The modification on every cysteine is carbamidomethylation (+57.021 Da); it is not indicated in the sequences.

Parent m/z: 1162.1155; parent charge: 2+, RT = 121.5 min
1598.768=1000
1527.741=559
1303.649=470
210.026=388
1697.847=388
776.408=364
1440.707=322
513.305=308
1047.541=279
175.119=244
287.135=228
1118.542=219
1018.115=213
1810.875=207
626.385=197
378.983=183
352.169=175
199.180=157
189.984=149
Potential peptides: {"LLSQALVASHNAAAAEAMTIANR": 0.90}
Modified residues: none; Theoretical neutral mass: 2322.2114 Da; Error: +2.2 ppm; Bonds covered: 9 of 22; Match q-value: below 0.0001; Protein: Dehydrogenase-like protein (LtaPh_2510800, A0A640KNF0); Residues: 190-212; Precursor neutral mass: 2322.216 Da; Order taken from the database: L1-A5, N11-A13, A14-E16, A17-N22
Matched peaks:
175.119  y1
776.408  y7
1047.541  y10
1303.649  y13
1440.707  y14
1527.741  y15
1598.768  y16
1697.847  y17
513.305  b5
626.385  b6
199.180  a2
287.135  int(SQA)

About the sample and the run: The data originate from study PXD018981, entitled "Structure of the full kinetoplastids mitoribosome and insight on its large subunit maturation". Species listed for the study: Leishmania tarentolae and Trypanosoma cruzi cruzi. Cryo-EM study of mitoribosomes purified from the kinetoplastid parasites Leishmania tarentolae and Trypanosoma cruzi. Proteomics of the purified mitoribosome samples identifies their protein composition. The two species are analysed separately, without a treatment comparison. For digestion, trypsin was used. Precursors were fragmented using HCD; instrument: Q Exactive.